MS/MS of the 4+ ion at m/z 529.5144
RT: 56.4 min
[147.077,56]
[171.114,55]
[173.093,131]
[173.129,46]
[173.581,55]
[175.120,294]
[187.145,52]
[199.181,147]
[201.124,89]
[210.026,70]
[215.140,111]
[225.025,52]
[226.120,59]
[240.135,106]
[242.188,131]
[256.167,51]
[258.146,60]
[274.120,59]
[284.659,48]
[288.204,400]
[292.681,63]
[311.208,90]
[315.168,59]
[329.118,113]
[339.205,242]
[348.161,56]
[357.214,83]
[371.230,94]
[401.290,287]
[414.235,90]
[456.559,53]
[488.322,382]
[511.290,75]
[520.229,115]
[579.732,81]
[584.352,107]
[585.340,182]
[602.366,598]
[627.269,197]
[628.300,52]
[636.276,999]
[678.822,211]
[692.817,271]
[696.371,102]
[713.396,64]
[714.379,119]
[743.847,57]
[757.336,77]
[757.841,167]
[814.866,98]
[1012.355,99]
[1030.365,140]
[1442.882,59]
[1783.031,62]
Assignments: 173.13 int. SL-CO, 175.12 y1, 201.12 int. SL, 240.14 int. KE-H2O, 242.19 b2, 258.15 int. KE, 288.20 y2, 292.68 y5-H2O^2, 315.17 int. NSL, 371.23 b3, 401.29 y3, 414.24 y7-NH3^2, 488.32 y4, 584.35 y5-H2O, 585.34 y5-NH3, 602.37 y5, 627.27 b11-H2O^2, 636.28 b11^2, 692.82 b12^2, 713.40 y6-H2O, 714.38 y6-NH3, 757.34 b13^2
Top candidate: LKETEDEHSSDLENSLIR - very strong
Chemical formula: C87H143N25O36
Calculated mass: 2114.0128 Da
Explained intensity: 62%
Measured neutral mass: 2114.028 Da

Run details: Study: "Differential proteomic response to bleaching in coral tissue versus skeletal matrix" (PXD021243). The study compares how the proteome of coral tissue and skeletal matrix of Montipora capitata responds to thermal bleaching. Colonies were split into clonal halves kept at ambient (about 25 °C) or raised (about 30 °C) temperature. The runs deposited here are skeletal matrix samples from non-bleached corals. The sample: organism: Montipora capitata; material: skeletal matrix; treatment: non-bleached. Protease for the digest: trypsin. Acquisition: HCD on Q Exactive.